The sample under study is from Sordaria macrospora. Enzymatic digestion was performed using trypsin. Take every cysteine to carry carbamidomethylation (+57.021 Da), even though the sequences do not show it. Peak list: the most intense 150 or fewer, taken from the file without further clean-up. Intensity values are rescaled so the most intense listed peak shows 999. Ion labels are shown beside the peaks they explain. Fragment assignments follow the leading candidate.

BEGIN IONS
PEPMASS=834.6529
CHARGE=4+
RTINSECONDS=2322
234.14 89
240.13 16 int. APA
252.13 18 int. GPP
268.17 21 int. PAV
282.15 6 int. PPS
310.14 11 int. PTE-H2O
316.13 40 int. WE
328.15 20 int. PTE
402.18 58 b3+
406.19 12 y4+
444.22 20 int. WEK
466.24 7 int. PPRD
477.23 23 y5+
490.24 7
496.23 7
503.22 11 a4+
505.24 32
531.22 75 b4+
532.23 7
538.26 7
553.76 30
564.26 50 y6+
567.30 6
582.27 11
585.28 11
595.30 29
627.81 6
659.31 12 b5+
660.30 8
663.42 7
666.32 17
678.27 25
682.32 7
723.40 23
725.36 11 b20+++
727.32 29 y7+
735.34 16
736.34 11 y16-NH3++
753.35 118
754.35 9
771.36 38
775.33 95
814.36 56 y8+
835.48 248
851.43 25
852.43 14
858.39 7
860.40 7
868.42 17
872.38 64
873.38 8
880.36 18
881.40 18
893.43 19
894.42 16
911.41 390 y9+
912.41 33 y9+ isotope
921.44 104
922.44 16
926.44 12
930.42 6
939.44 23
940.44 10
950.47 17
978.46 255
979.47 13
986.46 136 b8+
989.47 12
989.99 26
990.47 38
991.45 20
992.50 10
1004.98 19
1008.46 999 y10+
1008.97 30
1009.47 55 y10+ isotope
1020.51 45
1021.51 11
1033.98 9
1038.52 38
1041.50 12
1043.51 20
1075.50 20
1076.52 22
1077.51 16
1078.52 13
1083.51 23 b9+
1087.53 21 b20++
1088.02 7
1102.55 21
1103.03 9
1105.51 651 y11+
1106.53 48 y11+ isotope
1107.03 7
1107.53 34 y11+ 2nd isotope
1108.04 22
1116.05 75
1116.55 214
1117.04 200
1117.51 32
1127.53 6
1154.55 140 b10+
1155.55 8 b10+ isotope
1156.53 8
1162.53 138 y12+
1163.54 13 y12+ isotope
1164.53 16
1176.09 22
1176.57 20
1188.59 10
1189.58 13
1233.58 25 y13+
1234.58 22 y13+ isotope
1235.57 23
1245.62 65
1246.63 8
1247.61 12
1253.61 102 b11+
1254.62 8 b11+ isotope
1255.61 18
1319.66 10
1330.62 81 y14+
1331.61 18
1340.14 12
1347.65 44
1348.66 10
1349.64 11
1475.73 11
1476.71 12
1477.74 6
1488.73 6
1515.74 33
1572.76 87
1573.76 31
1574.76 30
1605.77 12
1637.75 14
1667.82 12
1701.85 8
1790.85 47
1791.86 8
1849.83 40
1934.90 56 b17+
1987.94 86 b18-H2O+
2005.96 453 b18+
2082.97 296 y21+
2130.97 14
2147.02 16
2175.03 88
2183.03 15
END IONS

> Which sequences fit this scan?
SQWEKPTEPAVPPRDESAPAGPPPSYSAGDSK
Match probability: 99%

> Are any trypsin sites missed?
The chain stayed uncut after R14, which makes 1.